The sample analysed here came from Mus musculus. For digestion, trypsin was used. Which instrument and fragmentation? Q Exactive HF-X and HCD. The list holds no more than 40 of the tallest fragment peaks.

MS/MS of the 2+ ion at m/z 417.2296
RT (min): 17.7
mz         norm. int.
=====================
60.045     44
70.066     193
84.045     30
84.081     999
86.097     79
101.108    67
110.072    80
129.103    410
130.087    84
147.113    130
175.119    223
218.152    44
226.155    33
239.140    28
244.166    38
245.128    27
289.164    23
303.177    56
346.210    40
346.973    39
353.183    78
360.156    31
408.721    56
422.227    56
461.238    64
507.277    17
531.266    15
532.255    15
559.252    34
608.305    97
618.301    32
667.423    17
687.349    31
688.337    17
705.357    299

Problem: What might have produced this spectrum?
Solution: KPFDQAK
How sure: 99%

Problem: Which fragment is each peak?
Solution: immonium K-NH3 at 84.08 | y1-H2O at 129.10 | y6 at 705.36 | immonium P at 70.07 | y1 at 147.11 | y5 at 608.31 | y1-NH3 at 130.09 | y6 2+ at 353.18 | a1 at 101.11 | y4 at 461.24 | p-NH3 2+ at 408.72 | y2 at 218.15 | y3 at 346.21 | internal PFDQA at 559.25 | b2 at 226.16 | b6 at 687.35 | internal PFD at 360.16 | immonium Q-NH3 at 84.05 | y6-NH3 at 688.34

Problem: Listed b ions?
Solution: b2 and b6.

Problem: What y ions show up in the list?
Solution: y1, y2, y3, y4, y5 and y6.

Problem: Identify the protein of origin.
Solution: DMRT-like family C1c1 (Dmrtc1c2, Q9D410), residues 95 to 101 (not unique: other genes encoding it, 1).

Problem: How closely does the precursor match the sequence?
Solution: Theoretical m/z = 417.2294, thus error = +0.4 ppm.